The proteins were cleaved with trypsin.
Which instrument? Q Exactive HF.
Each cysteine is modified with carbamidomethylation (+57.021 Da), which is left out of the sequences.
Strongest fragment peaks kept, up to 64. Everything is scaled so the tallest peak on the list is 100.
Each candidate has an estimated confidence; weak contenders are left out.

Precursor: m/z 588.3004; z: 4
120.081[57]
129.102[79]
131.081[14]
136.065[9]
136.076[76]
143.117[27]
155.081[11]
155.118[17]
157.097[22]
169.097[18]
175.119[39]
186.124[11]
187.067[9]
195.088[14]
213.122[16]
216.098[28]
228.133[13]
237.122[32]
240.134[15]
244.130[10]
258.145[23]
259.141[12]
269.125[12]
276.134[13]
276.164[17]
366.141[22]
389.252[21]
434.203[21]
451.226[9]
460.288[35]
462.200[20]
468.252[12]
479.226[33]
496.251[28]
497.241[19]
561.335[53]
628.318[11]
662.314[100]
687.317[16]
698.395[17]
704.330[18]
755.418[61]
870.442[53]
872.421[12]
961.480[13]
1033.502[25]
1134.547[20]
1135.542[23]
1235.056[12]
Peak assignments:
y1: 175.119
y2: 276.164
y3: 389.252
y4: 460.288
y5: 561.335
y6: 698.395
y7: 755.418
y8: 870.442
y9: 1033.502
y10: 1134.547
b1: 155.118
b6: 704.330
b9: 961.480
y2-NH3: 259.141
y3-H2O 2+: 186.124
b6-NH3: 687.317
b8-H2O: 872.421
internal VG-CO: 129.102
internal VG: 157.097
internal GH: 195.088
internal SQ: 216.098
internal AVG: 228.133
internal VSA-H2O: 240.134
internal VSA: 258.145
imm Y: 136.076
y10 M+1: 1135.542
Top hit: [Delta:H(2)C(2)]-KYSQGNVSAVGVTYDGHTALTR, probability 80%